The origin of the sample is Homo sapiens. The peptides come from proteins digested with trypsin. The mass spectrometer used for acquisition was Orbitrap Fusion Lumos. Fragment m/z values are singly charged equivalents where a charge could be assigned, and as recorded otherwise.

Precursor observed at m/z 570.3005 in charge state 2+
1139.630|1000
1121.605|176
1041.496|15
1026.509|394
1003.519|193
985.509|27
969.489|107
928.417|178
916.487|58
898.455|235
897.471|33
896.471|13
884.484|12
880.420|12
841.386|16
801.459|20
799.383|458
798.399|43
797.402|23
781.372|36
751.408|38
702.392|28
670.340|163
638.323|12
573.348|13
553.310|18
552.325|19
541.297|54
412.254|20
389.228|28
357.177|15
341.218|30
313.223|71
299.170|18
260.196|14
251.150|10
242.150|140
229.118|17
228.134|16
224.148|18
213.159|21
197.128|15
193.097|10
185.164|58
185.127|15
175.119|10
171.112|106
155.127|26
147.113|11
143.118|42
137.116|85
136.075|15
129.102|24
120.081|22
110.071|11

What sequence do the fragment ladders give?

The precursor ion (m/z 570.3005, charge 2+) has a neutral mass of 1138.586 Da.

Stepping through the y ions from the C-terminus, beginning from water plus a proton (19.018):
y1 185.127: +166.109 = R(+10.01)
y2 299.170: +114.043 = N
y3 412.254: +113.084 = L/I
y4 541.297: +129.043 = E
y5 670.340: +129.043 = E
y6 799.383: +129.043 = E
y7 898.455: +99.072 = V
y8 969.489: +71.034 = A
y9 1026.509: +57.020 = G
From the last y ion to the intact peptide (MH+): 113.08 = L/I

b series from the N-terminal end, starting value H+ (1.007):
b2 171.112: +170.105 = a gap consistent with A + V, or G + L/I
b3 242.150: +71.038 = A
b4 341.218: +99.068 = V

Peptide match IGAVEEELNR[Label:13C(6)15N(4)]; calc. mass 1138.586 Da. These steps cannot tell L from I.

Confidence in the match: firm
Peak identities: y6 = 799.383 | y9 = 1026.509 | y7 = 898.455 | y5 = 670.340 | b3 = 242.150 | y8 = 969.489 | b2 = 171.112 | a4 = 313.223 | y4 = 541.297 | a2 = 143.118 | y6-H2O = 781.372 | b4 = 341.218 | y3 = 412.254 | y2 = 299.170 | int(VE) = 229.118 | int(LN) = 228.134 | y1 = 185.127 | int(ELN) = 357.177